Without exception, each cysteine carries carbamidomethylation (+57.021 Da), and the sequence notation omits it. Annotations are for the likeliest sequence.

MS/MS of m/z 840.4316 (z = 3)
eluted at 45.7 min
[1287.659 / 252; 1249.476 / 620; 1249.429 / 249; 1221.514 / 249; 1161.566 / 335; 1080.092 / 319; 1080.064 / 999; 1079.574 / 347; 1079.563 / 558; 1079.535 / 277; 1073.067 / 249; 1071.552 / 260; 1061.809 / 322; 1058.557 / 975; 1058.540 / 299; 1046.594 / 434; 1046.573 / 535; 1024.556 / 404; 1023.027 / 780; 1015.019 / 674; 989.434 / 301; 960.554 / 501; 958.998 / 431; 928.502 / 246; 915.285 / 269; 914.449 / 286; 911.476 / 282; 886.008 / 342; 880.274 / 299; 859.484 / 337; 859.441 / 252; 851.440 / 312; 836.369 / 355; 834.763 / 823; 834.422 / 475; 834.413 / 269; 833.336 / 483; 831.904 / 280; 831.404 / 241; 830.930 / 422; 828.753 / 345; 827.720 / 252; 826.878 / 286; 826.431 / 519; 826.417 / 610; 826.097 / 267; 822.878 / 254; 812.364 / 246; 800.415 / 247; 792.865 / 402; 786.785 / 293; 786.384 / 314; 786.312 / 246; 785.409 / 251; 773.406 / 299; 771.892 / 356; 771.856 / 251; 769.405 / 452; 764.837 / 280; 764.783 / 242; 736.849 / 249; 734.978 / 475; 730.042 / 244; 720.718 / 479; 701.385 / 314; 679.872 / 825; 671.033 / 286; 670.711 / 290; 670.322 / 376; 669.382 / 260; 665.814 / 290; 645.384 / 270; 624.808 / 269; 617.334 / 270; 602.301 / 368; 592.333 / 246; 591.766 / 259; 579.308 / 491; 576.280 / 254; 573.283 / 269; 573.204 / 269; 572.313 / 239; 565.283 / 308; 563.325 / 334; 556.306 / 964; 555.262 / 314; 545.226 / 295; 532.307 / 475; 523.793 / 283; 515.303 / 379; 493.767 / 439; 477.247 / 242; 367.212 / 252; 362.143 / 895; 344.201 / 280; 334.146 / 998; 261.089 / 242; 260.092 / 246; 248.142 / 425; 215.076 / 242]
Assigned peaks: no assignments
First choice: unknown
Precursor neutral mass: 2518.273 Da

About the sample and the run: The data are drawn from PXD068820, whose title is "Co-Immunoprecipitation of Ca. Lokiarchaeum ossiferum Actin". Taxon: Candidatus Lokiarchaeum ossiferum. Recorded for this sample: material: formaldehyde-crosslinked cell lysate; treatment: IgG beads (control); extract: immunoprecipitation, on-bead digest. enzyme=trypsin. The data come from timsTOF HT.